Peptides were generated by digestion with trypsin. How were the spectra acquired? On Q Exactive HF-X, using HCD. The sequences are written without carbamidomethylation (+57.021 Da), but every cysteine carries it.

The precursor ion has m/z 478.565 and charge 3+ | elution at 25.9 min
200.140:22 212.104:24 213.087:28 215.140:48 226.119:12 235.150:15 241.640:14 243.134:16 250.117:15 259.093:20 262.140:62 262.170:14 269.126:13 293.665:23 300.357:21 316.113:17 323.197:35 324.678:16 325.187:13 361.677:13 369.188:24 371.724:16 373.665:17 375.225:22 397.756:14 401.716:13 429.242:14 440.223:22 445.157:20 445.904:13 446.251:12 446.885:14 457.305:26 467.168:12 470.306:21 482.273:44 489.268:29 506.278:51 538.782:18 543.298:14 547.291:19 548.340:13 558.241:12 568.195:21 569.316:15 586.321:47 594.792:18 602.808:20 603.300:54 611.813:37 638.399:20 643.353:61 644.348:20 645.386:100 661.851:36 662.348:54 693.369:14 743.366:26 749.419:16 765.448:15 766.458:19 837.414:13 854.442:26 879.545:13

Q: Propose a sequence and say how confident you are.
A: LERT(ph)PNGPNIDK
Est. probability: 0.99
Could also be: none in contention

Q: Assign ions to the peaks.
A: 262.140 (y2) | 375.225 (y3) | 489.268 (y4) | 586.321 (y5) | 293.665 (y5++) | 854.442 (y8) | 243.134 (b2) | 837.414 (y8-NH3) | 547.291 (y10-H3PO4++) | 611.813 (y11-H3PO4++) | 482.273 (b4-H3PO4) | 241.640 (b4-H3PO4++) | 693.369 (b6-H3PO4) | 215.140 (a2) | 445.904 (p-H3PO4+++) | 269.126 (internal PNG) | 325.187 (internal PNI) | 467.168 (internal ERT(ph))

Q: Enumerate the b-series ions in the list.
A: b2.

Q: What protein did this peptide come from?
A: Heat shock protein 105 kDa (HSPH1, Q92598), residues 812 to 823.

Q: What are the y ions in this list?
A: y2, y3, y4, y5 and y8.

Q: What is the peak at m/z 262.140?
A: The ion y2 accounts for m/z 262.140: the last 2 residues (DK), charge 1+.